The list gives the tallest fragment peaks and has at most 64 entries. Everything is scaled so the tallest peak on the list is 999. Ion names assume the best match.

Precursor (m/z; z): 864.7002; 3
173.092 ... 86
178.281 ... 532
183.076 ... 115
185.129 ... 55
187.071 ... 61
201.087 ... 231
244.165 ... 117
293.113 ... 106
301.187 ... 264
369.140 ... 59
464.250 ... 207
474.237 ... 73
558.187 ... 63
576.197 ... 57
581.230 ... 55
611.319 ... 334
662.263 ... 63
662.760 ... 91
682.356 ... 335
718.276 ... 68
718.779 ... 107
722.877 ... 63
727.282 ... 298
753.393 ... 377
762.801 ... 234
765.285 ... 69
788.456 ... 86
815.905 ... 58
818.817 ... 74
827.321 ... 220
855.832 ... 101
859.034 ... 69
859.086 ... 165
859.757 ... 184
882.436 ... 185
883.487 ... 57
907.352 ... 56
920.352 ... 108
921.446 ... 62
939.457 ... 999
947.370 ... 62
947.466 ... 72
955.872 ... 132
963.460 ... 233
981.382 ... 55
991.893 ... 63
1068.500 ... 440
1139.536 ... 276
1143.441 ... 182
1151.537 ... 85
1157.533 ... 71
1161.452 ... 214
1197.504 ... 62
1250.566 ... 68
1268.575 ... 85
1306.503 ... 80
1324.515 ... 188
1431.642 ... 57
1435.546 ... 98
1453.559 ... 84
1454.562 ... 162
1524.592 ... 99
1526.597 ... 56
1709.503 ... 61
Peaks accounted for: y2 = 244.165; y3 = 301.187; y4 = 464.250; y5 = 611.319; y6 = 682.356; y7 = 753.393; y8 = 882.436; y9 = 939.457; y10 = 1068.500; y11 = 1139.536; y12 = 1268.575; y13 = 1431.642; b2 = 201.087; b5 = 576.197; b10 = 1161.452; b10++ = 581.230; b11 = 1324.515; b11++ = 662.760; b12 = 1453.559; b12++ = 727.282; b13 = 1524.592; b13++ = 762.801; b14++ = 827.321; b15++ = 855.832; b16++ = 920.352; b17++ = 955.872; y9-H2O = 921.446; y12-H2O = 1250.566; b2-H2O = 183.076; b5-H2O = 558.187; b10-H2O = 1143.441; b11-H2O = 1306.503; b12-H2O = 1435.546; b12-H2O++ = 718.276; a2 = 173.092; internal EG = 187.071; internal YE = 293.113; b12-H2O++ iso1 = 718.779
Top candidate: EAMDEIGHDYYEAEGEAAFYGPK 0.99
PTMs: none; Calculated monoisotopic mass: 2591.0798 Da; Error: -0.4 ppm; Bond coverage: 14 of 22; Protein's organism: Bacillus subtilis; Observed mass: 2591.079 Da

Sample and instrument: The origin of the sample is Bacillus subtilis subsp. subtilis str. 168. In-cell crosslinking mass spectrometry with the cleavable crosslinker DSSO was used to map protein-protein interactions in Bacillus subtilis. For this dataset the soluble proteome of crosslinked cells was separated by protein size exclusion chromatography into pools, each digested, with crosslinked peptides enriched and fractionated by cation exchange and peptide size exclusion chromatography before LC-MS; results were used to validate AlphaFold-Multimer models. Sample conditions: strain: 168; material: cells, soluble proteome; treatment: in-cell crosslinking with DSSO; extract: crosslinked peptides enriched by cation exchange and size exclusion chromatography. The digestion used trypsin. The experiment used Orbitrap Fusion Lumos as its mass spectrometer.